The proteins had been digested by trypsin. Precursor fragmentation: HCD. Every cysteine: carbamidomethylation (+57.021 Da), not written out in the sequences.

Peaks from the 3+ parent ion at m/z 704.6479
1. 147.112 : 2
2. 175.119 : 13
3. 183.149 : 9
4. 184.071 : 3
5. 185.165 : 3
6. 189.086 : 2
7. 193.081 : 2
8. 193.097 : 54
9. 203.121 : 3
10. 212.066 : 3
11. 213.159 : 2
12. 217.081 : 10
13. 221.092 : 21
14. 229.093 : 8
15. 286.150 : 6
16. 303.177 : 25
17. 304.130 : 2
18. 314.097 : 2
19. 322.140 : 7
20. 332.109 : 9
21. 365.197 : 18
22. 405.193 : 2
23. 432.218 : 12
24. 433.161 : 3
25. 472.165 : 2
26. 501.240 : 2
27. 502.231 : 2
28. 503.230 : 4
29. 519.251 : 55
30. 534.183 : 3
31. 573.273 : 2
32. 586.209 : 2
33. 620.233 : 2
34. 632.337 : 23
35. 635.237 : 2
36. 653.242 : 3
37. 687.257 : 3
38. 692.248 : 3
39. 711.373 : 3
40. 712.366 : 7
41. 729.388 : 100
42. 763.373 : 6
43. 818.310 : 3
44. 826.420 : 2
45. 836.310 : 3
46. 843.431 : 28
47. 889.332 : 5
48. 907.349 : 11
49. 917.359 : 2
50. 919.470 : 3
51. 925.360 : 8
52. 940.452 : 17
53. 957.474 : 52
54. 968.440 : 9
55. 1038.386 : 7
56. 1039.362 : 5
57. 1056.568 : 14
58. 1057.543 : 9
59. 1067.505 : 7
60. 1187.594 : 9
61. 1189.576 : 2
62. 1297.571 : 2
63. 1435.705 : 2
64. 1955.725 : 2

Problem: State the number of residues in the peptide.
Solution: A total of 19 residues.

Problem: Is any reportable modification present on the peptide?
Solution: No.

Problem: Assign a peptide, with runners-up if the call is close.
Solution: GYTDDTGSQMVNNPLSEQR
Confidence in the match: very strong, 99%

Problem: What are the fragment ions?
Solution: 175.119 y1 | 303.177 y2 | 432.218 y3 | 519.251 y4 | 632.337 y5 | 729.388 y6 | 365.197 y6(2+) | 843.431 y7 | 957.474 y8 | 221.092 b2 | 322.140 b3 | 653.242 b6 | 925.360 b9 | 286.150 y2-17 | 501.240 y4-18 | 502.231 y4-17 | 711.373 y6-18 | 712.366 y6-17 | 940.452 y8-17 | 304.130 b3-18 | 534.183 b5-18 | 635.237 b6-18 | 692.248 b7-18 | 907.349 b9-18 | 1038.386 b10-18 | 1039.362 b10-17 | 193.097 a2 | 189.086 internal TD-28 | 217.081 internal TD | 229.093 internal NN | 314.097 internal TDD-18 | 332.109 internal TDD

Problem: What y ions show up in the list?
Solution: y1, y2, y3, y4, y5, y6, y7 and y8.

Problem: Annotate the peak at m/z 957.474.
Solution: Peak m/z 957.474 -> y8: the last 8 residues (NNPLSEQR), charge 1+.